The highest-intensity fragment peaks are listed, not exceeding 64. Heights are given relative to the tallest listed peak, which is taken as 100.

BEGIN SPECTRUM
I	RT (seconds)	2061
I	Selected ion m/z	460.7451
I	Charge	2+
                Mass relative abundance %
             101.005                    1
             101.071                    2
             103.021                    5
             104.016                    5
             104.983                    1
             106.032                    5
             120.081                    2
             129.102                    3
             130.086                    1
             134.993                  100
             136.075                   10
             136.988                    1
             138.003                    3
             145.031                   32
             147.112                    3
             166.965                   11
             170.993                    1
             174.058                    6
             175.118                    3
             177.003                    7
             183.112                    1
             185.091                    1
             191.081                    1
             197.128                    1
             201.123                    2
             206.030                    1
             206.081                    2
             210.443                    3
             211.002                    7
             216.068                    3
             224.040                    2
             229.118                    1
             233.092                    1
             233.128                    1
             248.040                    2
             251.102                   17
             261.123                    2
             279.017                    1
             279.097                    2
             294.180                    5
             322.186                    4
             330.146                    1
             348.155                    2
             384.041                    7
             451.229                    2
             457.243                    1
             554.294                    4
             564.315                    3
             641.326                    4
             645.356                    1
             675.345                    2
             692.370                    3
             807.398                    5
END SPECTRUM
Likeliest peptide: LDQLEFR (good, 90%)
Modified residues: none
Backbone bonds with an ion: 6 of 6
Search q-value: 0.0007
Fragment matches:
101.071 immonium Q
120.081 immonium F
175.118 y1
201.123 a2
229.118 b2
322.186 y2
451.229 y3
564.315 y4
675.345 y5-17
692.370 y5
807.398 y6

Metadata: Proteins were subjected to digestion with trypsin. Which instrument? Q Exactive HF.